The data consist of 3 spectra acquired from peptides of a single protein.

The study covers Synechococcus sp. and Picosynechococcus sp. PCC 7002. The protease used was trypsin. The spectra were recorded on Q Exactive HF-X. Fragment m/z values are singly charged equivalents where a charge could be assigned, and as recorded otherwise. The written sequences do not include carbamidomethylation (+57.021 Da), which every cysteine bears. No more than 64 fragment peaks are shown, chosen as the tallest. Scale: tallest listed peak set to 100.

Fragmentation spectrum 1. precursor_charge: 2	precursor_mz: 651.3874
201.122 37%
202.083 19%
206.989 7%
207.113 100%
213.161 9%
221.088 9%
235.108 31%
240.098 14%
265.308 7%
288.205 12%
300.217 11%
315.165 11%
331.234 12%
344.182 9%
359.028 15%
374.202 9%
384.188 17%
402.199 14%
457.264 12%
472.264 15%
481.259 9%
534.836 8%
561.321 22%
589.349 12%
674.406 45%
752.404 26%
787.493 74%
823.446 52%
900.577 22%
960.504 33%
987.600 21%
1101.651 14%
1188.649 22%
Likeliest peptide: LSNSLILTEIAK (0.99)
Peak identities:
201.122: b2
315.165: b3
331.234: y3
344.182: int. LTE
374.202: a4
384.188: b4-H2O
402.199: b4
457.264: int. ILTE
561.321: y5
674.406: y6
787.493: y7
900.577: y8
987.600: y9
1101.651: y10

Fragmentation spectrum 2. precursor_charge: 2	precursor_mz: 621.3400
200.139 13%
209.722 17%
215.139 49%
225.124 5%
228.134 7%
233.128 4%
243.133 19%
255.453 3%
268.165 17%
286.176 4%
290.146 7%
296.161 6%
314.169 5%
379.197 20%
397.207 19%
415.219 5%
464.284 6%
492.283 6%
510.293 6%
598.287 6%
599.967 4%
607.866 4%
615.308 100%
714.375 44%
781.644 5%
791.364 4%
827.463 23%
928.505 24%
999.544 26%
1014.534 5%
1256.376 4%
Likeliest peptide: ELATLVPVEDR (0.99)
Peak identities:
215.139: a2
225.124: b2-H2O
243.133: b2
286.176: a3
290.146: y2
296.161: b3-H2O
314.169: b3
397.207: b4-H2O
415.219: b4
510.293: b5-H2O
598.287: y5-NH3
615.308: y5
714.375: y6
827.463: y7
928.505: y8
999.544: y9

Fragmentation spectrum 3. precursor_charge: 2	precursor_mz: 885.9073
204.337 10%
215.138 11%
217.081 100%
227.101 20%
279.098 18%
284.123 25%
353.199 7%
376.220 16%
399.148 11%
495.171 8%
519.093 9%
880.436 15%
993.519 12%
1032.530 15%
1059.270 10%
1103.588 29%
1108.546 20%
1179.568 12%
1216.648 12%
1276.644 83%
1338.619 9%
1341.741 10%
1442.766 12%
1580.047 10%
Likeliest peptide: SEYDPADLDEFLTQK (0.99)
Peak identities:
215.138: int. LT
217.081: b2
279.098: int. YD
284.123: int. DPA
376.220: y3
399.148: int. DPAD
495.171: b4
880.436: y7
993.519: y8
1108.546: y9
1276.644: y11

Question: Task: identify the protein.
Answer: Trigger factor (tig, B1XL18, Picosynechococcus sp.).

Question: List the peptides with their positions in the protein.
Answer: SEYDPADLDEFLTQK (137-151), ELATLVPVEDR (154-164), LSNSLILTEIAK (369-380).

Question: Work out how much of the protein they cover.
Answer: Out of 454 residues, 38; that is 8%.